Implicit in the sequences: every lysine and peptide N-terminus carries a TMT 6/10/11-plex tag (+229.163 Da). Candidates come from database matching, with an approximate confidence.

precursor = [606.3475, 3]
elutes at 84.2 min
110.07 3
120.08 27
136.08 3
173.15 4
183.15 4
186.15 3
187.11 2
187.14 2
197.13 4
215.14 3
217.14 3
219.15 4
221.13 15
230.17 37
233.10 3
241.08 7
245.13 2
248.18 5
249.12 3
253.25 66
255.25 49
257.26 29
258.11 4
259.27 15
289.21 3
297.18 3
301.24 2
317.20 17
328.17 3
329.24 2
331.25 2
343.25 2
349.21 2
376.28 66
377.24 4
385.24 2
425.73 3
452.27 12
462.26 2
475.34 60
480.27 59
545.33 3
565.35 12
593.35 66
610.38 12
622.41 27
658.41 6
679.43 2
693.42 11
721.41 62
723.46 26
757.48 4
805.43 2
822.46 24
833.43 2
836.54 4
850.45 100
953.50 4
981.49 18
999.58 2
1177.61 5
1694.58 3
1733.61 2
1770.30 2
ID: SYLQEMLTFVK 0.99
PTMs: only the fixed ones; Chemical formula: C79[13C]8H139N15[15N]2O22S; Precursor error: -0.2 ppm; Backbone bonds with an ion: 10 of 10; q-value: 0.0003; Protein: Cytochrome b-c1 complex subunit 7 (KIW84_060807, A0A9D4W0N2); Protein positions: 92-102; Species: Pisum sativum; Order not fixed by the main ion series: none
Ion assignments:
| m/z | ion |
|---|---|
| 120.08 | imm. F |
| 136.08 | imm. Y |
| 187.14 | internal LT-CO |
| 197.13 | internal LT-H2O |
| 215.14 | internal LT |
| 217.14 | internal ML-CO |
| 221.13 | internal TF-CO |
| 230.17 | cleaved tag |
| 245.13 | internal ML |
| 249.12 | internal TF |
| 258.11 | internal QE |
| 289.21 | a_1 |
| 317.20 | b_1 |
| 376.28 | y_1 |
| 452.27 | a_2 |
| 462.26 | b_2-H2O |
| 475.34 | y_2 |
| 480.27 | b_2 |
| 565.35 | a_3 |
| 593.35 | b_3 |
| 622.41 | y_3 |
| 693.42 | a_4 |
| 721.41 | b_4 |
| 723.46 | y_4 |
| 822.46 | a_5 |
| 833.43 | b_5-NH3 |
| 836.54 | y_5 |
| 850.45 | b_5 |
| 953.50 | a_6 |
| 981.49 | b_6 |
| 1177.61 | b_8-H2O |

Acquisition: This sample is of Lathyrus oleraceus subsp. oleraceus origin. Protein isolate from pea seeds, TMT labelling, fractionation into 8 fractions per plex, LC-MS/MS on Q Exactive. Recorded for this sample: material: seed protein isolate. Cleavage enzyme: trypsin. The peptides were measured on Q Exactive.